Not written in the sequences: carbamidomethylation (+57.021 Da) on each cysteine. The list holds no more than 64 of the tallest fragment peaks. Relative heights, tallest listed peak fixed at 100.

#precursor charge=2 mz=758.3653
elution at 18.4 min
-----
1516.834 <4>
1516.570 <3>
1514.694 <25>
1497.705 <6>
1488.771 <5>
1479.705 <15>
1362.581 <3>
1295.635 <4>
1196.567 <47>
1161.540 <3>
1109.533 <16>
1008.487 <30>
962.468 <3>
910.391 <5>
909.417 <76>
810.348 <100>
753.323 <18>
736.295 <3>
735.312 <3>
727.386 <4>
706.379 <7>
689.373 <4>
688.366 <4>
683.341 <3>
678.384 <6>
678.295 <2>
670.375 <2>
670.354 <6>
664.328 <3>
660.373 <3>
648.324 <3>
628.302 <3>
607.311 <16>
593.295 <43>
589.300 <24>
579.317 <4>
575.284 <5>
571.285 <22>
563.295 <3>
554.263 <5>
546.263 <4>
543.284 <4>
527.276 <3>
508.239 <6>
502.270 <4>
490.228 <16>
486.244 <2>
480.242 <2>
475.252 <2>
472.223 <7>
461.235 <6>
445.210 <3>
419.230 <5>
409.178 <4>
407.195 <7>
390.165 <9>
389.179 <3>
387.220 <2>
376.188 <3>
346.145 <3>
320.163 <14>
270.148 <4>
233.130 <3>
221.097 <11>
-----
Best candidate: GYVSTVVGCPYEGK (confidence 0.99)
Mods: only the fixed ones | Precursor mass error: +5.6 ppm | Bonds covered: 8 of 13 | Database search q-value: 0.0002 | Order not shown by the fragments: G1-Y2, P10-K14
Labelled peaks: y7 = 810.348 | y8 = 909.417 | y11 = 1196.567 | y5 = 593.295 | y9 = 1008.487 | b6-H2O = 589.300 | y6 = 753.323 | b6 = 607.311 | b5-H2O = 490.228 | y10 = 1109.533 | b3 = 320.163 | int. PYE = 390.165 | b4 = 407.195 | b7 = 706.379 | b5 = 508.239 | a7 = 678.384 | y5-H2O = 575.284 | a6 = 579.317 | b7-H2O = 688.366 | y12 = 1295.635 | y10-H2O 2+ = 546.263 | y6-H2O = 735.312 | y12 2+ = 648.324 | y6-NH3 = 736.295

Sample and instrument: Protease for the digest: trypsin. Spectrometer: timsTOF Pro.